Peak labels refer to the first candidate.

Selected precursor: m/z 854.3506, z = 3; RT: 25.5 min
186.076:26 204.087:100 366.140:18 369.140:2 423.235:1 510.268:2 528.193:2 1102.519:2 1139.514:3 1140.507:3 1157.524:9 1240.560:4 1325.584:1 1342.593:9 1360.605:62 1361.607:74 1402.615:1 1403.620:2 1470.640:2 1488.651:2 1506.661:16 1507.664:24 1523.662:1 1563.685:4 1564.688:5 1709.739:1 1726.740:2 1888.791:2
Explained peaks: nothing assigned
Best match: unassigned
Measured neutral mass: 2560.030 Da

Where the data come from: Derived from Homo sapiens. Anti-HA immunoprecipitation of HA-RelA from U2OS lysates, trypsin digestion, TiO2 phosphopeptide enrichment; nanoLC C18 80 min gradient on Q Exactive HF, DDA top 10; Progenesis QI label-free, MASCOT/Proteome Discoverer search. Recorded for this sample: strain: U2OS expressing HA-RelA; material: HA-RelA immunoprecipitate from cell lysate; genotype: stable HA-RelA expression; extract: TiO2 phosphopeptide enrichment; medium: DMEM with 10% fetal bovine serum. The digestion used trypsin. Precursors were fragmented using CID; instrument: Q Exactive HF.